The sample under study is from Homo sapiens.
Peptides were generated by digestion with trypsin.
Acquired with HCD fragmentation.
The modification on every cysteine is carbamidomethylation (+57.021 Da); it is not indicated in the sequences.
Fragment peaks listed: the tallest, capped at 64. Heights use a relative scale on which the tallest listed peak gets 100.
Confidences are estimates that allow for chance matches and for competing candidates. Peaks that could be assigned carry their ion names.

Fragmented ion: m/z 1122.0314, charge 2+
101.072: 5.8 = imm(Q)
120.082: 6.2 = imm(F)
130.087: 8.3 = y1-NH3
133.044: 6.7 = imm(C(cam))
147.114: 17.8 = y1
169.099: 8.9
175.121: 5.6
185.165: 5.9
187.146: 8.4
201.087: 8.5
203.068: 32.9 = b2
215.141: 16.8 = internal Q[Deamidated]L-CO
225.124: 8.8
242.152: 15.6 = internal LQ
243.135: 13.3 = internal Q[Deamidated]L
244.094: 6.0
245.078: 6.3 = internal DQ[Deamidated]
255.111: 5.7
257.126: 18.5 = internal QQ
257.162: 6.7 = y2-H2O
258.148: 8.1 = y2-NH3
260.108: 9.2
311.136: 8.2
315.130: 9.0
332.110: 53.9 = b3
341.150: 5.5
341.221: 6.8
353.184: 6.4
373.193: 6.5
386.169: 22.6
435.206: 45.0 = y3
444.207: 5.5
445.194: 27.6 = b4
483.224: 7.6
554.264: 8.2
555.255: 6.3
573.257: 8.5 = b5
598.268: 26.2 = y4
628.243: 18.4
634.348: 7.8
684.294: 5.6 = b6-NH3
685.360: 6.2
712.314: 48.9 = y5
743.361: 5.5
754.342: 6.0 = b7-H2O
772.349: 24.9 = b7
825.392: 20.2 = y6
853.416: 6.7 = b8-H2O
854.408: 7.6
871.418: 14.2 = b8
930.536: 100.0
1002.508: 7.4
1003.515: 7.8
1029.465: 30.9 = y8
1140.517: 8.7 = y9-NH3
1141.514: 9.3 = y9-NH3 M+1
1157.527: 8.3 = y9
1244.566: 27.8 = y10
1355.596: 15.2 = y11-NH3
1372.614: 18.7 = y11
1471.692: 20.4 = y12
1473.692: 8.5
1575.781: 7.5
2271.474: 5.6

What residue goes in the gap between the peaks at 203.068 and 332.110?
With a residue mass of 129.043, glutamine (Q) with deamidation matches the gap of 129.042.

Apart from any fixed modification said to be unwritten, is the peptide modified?
Yes, record deamidation on Q3.

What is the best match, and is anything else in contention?
SDQ[Deamidated]LQQAVQSQGFINYCQK
Probability correct: 0.99
Other possibilities: none

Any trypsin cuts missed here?
No, none.

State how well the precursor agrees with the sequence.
+7.0 ppm, based on a calculated m/z of 1122.0235.

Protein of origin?
Protein transport protein Sec31A (SEC31A, O94979), residues 442 to 460.